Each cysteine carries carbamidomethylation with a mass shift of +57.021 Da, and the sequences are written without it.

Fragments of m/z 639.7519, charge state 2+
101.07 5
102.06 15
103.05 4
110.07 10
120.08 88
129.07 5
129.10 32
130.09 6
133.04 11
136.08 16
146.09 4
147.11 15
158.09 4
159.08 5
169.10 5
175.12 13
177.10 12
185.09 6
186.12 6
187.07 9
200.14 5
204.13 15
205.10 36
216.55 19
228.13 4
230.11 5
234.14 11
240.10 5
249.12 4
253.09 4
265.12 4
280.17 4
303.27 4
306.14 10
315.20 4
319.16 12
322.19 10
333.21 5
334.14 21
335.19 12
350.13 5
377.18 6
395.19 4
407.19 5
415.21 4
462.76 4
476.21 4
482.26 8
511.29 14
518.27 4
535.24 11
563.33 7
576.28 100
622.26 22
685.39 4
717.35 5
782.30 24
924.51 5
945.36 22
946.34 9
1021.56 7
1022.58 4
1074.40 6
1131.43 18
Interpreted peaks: 102.06 (E immonium), 120.08 (F immonium), 129.10 (y1-H2O), 130.09 (y1-NH3), 133.04 (C(cam) immonium), 136.08 (Y immonium), 147.11 (y1), 159.08 (GE-CO internal), 177.10 (a2), 186.12 (y2-H2O), 187.07 (GE internal), 204.13 (y2), 205.10 (b2), 306.14 (a3), 319.16 (y3), 334.14 (b3), 350.13 (GEY internal), 535.24 (y5), 782.30 (y7), 945.36 (y8), 1074.40 (y9), 1131.43 (y10)
Rank 1: FGEYCSSEN[Deamidated]GK, probability 99%
PTMs: deamidation on N9 | Calculated monoisotopic mass: 1277.4870 Da | Mass error: +1.7 ppm | Matched intensity: 52% | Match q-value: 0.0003 | Source protein: Uncharacterized protein KIAA0513 (KIAA0513, O60268) | Position in protein: 121-131 | Organism: Homo sapiens | Observed mass: 1277.489 Da | Residues whose order the peaks leave open: C5-S6, S7-E8

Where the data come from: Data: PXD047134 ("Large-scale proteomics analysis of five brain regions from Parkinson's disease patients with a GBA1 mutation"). Organism of origin: Homo sapiens. Sample conditions: material: brain tissue; clinical group: idiopathic Parkinson's disease. Peptides were produced with trypsin as the protease. Which instrument and fragmentation? Q Exactive HF and HCD.